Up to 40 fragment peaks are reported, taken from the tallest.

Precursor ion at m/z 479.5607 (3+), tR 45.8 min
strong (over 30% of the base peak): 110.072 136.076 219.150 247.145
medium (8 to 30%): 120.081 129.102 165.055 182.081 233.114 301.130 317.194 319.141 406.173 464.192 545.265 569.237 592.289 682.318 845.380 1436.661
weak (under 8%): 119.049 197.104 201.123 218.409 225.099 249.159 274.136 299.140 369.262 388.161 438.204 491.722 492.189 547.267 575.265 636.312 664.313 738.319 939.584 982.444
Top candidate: KYYHYLYSHY (prob. 0.99)
Modifications: none
Chemical formula: C72H89N15O17
Precursor error: +2.9 ppm
Bonds covered: 7 of 9
Source protein: Exostosin-1 (EXT1, Q16394)
Location: 628-637
Protein's organism: Homo sapiens
Measured neutral mass: 1435.660 Da
Fragment ions: y1 at 182.08 | y2 at 319.14 | y3 at 406.17 | y4 at 569.24 | y5 at 682.32 | y6 at 845.38 | y7 at 982.44 | y7++ at 491.72 | b4 at 592.29 | y2-H2O at 301.13 | y3-H2O at 388.16 | y5-H2O at 664.31 | b3-NH3 at 438.20 | b4-NH3 at 575.27 | b5-NH3 at 738.32 | p at 1436.66 | internal-SH-CO at 197.10 | internal-SH at 225.10 | internal-YYH at 464.19 | imm. H at 110.07 | imm. Y at 136.08

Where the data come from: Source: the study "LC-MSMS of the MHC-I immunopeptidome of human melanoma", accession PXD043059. The sample analysed here came from Homo sapiens. Experimental condition: extract: MHC class I immunoprecipitated peptides. No protease step here; the peptides were measured undigested. Spectra were acquired on orbitrap.